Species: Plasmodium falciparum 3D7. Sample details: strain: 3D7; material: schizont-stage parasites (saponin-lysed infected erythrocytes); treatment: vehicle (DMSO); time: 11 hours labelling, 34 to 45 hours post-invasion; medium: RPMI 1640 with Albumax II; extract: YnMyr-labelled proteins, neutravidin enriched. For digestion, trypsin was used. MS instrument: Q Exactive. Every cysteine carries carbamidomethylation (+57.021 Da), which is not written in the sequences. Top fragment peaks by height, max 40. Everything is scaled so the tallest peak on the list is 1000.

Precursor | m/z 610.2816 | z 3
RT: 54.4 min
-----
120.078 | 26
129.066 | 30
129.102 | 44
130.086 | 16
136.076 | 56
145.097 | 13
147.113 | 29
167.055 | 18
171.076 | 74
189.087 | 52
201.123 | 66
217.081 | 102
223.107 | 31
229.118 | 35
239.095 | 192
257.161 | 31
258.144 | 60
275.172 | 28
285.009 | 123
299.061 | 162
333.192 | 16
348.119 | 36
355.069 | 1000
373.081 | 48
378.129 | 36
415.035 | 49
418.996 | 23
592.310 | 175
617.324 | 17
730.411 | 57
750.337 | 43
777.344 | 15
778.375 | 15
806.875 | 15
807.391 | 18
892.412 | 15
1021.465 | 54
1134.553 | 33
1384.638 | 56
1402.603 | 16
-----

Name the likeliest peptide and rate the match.
TDLDSYIENMKEDQK, probability 0.99

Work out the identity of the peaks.
147.113 (y1), 275.172 (y2), 778.375 (y6), 892.412 (y7), 1021.465 (y8), 1134.553 (y9), 1384.638 (y11), 750.337 (y12++), 806.875 (y13++), 217.081 (b2), 129.102 (y1-H2O), 130.086 (y1-NH3), 257.161 (y2-H2O), 258.144 (y2-NH3), 189.087 (a2), 136.076 (immonium Y)

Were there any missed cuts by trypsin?
Yes; the enzyme missed 1, after K11.